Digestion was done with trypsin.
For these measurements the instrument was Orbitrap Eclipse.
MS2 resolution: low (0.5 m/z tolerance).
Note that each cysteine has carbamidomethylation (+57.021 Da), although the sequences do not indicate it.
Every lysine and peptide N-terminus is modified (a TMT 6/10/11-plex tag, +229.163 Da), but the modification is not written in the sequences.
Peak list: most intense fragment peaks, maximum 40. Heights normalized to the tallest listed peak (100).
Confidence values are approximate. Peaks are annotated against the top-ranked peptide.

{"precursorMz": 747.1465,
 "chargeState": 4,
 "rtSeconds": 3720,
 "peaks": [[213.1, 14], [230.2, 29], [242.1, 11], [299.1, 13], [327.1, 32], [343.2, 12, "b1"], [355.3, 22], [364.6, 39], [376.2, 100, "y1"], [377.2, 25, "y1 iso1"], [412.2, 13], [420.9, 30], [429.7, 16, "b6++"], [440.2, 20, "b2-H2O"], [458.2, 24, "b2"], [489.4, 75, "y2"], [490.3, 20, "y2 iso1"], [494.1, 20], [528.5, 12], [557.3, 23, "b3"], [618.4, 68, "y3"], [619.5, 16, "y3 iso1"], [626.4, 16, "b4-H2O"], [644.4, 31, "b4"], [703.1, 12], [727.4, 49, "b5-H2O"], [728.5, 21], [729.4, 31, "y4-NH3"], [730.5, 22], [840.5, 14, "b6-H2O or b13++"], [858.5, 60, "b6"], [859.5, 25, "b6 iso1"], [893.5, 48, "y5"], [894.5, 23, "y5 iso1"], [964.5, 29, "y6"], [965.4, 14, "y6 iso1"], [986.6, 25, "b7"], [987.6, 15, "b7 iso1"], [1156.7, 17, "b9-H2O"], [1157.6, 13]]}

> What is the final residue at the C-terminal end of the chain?
Lysine [K].

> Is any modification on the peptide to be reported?
No, nothing to report.

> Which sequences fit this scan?
LDVSTLQSTYMNPDNLAFQEIK - very strong, 99%